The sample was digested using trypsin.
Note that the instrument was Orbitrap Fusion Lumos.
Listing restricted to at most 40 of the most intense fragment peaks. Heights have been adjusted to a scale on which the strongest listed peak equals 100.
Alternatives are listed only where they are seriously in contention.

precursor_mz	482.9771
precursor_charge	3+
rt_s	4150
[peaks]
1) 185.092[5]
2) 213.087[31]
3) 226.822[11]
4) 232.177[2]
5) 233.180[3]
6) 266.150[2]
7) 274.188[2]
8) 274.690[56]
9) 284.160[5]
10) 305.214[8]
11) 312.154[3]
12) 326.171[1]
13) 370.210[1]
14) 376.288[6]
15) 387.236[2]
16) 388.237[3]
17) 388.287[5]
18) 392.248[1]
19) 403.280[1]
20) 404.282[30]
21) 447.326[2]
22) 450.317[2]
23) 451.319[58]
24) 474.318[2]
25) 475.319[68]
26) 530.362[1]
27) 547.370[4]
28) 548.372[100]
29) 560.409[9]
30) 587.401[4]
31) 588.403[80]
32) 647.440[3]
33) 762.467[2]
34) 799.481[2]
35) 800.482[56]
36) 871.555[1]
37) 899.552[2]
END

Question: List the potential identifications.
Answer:
* [TMTpro]-VALPDVPK[TMTpro] (99%)

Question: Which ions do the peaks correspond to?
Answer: 548.372 y2 | 588.403 b3 | 475.319 b2 | 451.319 y1 | 800.482 b5 | 274.690 y2(2+) | 213.087 PD internal | 404.282 b1 | 560.409 a3 | 305.214 tag ion | 376.288 a1 | 185.092 PD-CO internal | 312.154 PDV internal | 647.440 y3 | 447.326 a2 | 899.552 b6 | 762.467 y4 | 871.555 a6 | 326.171 LPD internal | 530.362 y2-H2O